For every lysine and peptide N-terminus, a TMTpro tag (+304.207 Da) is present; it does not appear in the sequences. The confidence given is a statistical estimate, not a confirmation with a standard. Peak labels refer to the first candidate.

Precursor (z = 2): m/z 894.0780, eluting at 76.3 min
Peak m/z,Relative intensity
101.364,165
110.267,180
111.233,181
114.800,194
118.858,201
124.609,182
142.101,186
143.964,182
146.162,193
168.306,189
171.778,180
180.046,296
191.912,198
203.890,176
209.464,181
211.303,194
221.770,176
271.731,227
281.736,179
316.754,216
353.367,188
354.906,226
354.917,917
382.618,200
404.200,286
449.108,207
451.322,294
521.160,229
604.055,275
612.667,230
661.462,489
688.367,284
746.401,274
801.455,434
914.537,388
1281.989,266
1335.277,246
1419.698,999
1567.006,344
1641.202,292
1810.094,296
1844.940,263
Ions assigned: 661.462 -> y3, 801.455 -> b4, 914.537 -> b5, 451.322 -> y1, 688.367 -> b3
Rank 1: GYYIIIVPLK (0.98)
Modified residues: only the fixed ones
Chemical formula: C76[13C]14H145N13[15N]4O19
Theoretical neutral mass: 1786.1254 Da
Precursor error: +9.0 ppm
Share of listed intensity explained: 16%
Cleavages seen: 5 of 9
Order taken from the database: G1-Y3, I6-V7, P8-L9

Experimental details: The specimen is from Mus musculus. Experimental condition: run type: fraction series; material: white adipose tissue; fraction: basic pH reverse phase fraction 19. The digest was prepared with trypsin. The peptide ions were fragmented by HCD; the mass spectrometer was Q Exactive HF.